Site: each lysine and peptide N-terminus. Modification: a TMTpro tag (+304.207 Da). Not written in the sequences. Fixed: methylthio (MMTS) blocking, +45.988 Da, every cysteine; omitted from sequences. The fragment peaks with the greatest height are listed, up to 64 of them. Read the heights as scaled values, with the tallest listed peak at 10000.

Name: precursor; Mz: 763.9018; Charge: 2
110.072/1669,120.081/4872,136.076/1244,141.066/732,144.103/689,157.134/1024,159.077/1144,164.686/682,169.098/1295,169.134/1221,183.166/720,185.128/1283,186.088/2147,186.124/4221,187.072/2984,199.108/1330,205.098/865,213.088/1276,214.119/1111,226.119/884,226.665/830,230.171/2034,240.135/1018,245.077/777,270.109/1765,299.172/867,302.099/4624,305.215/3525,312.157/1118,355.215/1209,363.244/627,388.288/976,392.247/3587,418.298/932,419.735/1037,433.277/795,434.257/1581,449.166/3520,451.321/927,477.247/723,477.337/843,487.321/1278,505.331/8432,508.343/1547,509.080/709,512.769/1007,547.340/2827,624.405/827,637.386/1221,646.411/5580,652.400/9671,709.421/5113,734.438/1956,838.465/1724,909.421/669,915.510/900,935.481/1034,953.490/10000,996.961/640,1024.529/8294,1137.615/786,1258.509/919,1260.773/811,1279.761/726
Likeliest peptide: SIFGEDALANVS
Est. probability: 99%
Mods: only the fixed ones; Chemical formula: C61[13C]7H108N14[15N]2O23; Monoisotopic mass: 1525.7949 Da; Share of listed intensity explained: 64%; Bonds covered: 8 of 11; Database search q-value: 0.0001; Protein match: Coatomer subunit beta (COPB1, P53618); Protein positions: 899-910; Taxon: Homo sapiens; Cleavage: one end was not made by the enzyme
Ion assignments:
immonium F 120.081
int. AL-28 157.134
int. GE-28 159.077
int. AL 185.128
int. AN 186.088
int. NV-28 186.124
int. GE 187.072
int. FG 205.098
int. NV 214.119
int. ED 245.077
int. LAN 299.172
int. GED 302.099
whole tag 305.215
b1 392.247
int. FGED 449.166
a2 477.337
b2-18 487.321
b2 505.331
a3 624.405
b3 652.400
b4 709.421
b5 838.465
b6-18 935.481
b6 953.490
b7 1024.529
b8 1137.615

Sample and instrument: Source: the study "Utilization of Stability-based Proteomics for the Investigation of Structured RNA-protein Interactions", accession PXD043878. The sample was sourced from Homo sapiens. The sample: strain: LNCaP; material: nuclear lysate. Digest: trypsin. Spectra were recorded on Orbitrap Exploris 480 using HCD fragmentation.